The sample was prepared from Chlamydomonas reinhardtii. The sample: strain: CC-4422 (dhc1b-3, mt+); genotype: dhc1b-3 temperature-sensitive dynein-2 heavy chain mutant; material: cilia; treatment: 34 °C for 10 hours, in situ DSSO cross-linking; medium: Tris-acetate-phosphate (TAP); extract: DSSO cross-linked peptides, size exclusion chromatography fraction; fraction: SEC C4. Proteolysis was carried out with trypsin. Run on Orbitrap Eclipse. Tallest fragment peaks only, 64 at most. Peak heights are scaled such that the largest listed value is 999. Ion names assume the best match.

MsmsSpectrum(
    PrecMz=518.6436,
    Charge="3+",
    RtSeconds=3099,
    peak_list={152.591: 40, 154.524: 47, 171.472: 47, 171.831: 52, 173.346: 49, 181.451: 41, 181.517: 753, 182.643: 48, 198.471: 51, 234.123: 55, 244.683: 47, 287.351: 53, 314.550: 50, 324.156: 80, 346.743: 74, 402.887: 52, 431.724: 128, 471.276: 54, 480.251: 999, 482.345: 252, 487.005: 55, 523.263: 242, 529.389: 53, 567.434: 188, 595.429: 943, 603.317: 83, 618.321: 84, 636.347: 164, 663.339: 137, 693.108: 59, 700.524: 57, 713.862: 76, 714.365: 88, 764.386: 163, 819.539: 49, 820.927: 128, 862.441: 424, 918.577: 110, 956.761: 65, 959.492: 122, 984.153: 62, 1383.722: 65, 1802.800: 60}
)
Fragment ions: y5 = 523.263, y6 = 636.347, y8 = 862.441, y8++ = 431.724, y9 = 959.492, y9++ = 480.251, b4 = 482.345, b5 = 595.429, b6++ = 346.743, b8 = 918.577, a5 = 567.434, internal-PPE = 324.156
What it could be:
1. RLLVIPPELGYGAR (strong)
PTMs: none
Molecular formula: C72H120N20O18
Precursor mass error: +0.0 ppm
Cleavages seen: 5 of 13
Observed mass: 1552.909 Da
Residues the ladder does not order: R1-V4, P7-E8, G10-R14